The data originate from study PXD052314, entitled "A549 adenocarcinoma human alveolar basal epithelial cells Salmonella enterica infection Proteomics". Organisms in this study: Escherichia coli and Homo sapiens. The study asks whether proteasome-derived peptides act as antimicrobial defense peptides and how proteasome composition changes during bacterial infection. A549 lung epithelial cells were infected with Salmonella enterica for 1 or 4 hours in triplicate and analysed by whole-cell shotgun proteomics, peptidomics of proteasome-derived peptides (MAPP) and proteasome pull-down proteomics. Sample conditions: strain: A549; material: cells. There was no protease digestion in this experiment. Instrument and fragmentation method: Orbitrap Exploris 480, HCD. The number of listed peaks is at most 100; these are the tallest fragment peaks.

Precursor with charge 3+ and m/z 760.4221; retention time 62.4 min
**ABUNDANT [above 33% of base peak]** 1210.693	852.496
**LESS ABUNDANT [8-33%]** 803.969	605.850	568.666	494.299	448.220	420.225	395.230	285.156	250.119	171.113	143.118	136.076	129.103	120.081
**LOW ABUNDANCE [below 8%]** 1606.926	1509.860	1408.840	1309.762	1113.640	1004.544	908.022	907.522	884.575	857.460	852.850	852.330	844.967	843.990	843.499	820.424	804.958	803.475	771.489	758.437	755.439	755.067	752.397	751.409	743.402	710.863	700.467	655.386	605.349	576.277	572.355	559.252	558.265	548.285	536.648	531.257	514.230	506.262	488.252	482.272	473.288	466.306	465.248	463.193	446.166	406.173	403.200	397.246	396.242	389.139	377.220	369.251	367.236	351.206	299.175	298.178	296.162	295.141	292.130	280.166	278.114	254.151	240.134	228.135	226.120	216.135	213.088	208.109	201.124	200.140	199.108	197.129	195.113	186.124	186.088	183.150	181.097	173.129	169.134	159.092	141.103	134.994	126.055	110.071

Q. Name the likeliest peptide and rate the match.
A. GINYQPPTVVPGGDLAKVQRAV
How sure: high

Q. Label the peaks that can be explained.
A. 473.288 (y4); 572.355 (y5); 771.489 (y7); 884.575 (y8); 1113.640 (y11); 1210.693 (y12); 605.850 (y12^2); 1309.762 (y13); 655.386 (y13^2); 1408.840 (y14); 1509.860 (y15); 755.439 (y15^2); 1606.926 (y16); 803.969 (y16^2); 852.496 (y17^2); 171.113 (b2); 285.156 (b3); 448.220 (b4); 576.277 (b5); 843.499 (y17-18^2); 843.990 (y17-17^2); 907.522 (y18-18^2); 908.022 (y18-17^2); 558.265 (b5-18); 559.252 (b5-17); 143.118 (a2); 420.225 (a4); 548.285 (a5); 169.134 (int(VP-28)); 173.129 (int(TV-28)); 181.097 (int(PT-18)); 195.113 (int(PP)); 197.129 (int(VP)); 199.108 (int(PT)); 200.140 (int(AK)); 201.124 (int(TV)); 226.120 (int(QP)); 228.135 (int(IN)); 250.119 (int(NY-28)); 254.151 (int(VPG)); 278.114 (int(NY)); 280.166 (int(PTV-18)); 292.130 (int(YQ)); 296.162 (int(PPT)); 298.178 (int(PTV)); 395.230 (int(PPTV)); 397.246 (int(PTVV)); 406.173 (int(NYQ)); 494.299 (int(PPTVV)); 136.076 (immonium Y)

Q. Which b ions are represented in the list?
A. b2, b3, b4 and b5.

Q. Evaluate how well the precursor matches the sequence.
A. The mass error is +0.5 ppm, as the calculated m/z is 760.4217.

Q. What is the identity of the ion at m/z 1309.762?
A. Identity of m/z 1309.762: y13 - the last 13 residues (VPGGDLAKVQRAV), charge 1+.